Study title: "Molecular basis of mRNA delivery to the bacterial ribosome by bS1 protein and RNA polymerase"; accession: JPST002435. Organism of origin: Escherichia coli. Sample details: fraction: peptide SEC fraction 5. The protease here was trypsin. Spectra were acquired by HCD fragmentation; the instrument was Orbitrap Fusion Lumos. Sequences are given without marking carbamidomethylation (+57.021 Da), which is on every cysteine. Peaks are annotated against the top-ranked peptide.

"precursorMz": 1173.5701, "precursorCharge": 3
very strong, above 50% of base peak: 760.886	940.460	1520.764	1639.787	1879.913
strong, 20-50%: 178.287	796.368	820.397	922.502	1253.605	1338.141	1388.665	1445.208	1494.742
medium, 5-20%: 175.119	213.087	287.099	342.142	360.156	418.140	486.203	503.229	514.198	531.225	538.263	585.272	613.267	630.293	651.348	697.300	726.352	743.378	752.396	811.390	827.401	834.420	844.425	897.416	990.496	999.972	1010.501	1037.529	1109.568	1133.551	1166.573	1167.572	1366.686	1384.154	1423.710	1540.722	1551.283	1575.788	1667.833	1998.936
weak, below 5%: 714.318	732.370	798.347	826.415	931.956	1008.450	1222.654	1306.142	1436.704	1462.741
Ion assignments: 175.119: y(1) +R, 538.263: y(4) +TFD, 651.348: y(5) +I, 752.396: y(6) +T, 922.502: y(8) +GI, 1037.529: y(9) +D, 1166.573: y(10) +E, 1253.605: y(11) +S, 1366.686: y(12) +L, 1423.710: y(13) +G, 1520.764: y(14) +P, 760.886: y(14)++, 1667.833: y(15) +F, 834.420: y(15)++, 1879.913: y(17) +PD, 940.460: y(17)++, 1338.141: y(24)++, 1388.665: y(25)++ +T, 1445.208: y(26)++ +L, 1494.742: y(27)++ +V, 1551.283: y(28)++ +I, 287.099: b(3) +GDN, 418.140: b(4) +M, 531.225: b(5) +I, 630.293: b(6) +V, 743.378: b(7) +L, 844.425: b(8) +T, 714.318: b(13)++, 1540.722: b(14) +L, 1639.787: b(15) +V, 820.397: b(15)++, 1998.936: b(18) +PDF, 999.972: b(18)++, 1133.551: b(21)++ +PGL, 1384.154: b(26)++, 1306.142: y(24)-CH4SO++, 1436.704: y(26)-NH3++, 1462.741: y(27)-CH4SO++, 514.198: b(5)-NH3, 613.267: b(6)-NH3, 726.352: b(7)-NH3, 826.415: b(8)-H2O, 827.401: b(8)-NH3, 1010.501: b(10)-H2O, 1575.788: b(15)-CH4SO, 811.390: b(15)-H2O++, 503.229: a(5), 1167.572: p-H2O+++, 213.087: int(PD), 360.156: int(PDF), 697.300: int(PSDHM[+15.9949]L)
ID: GDNMIVLTPSDHM[+15.9949]LVPDFPGLSEDGITITFDR (firm)
Modifications: oxidation on M13; Molecular formula: C154H240N38O52S2; Precursor error: +4.0 ppm; Backbone bonds with an ion: 21 of 31; Precursor neutral mass: 3517.688 Da; Order not fixed by the main ion series: G1-N3, P9-M13, P16-D17, G25-I26, T29-D31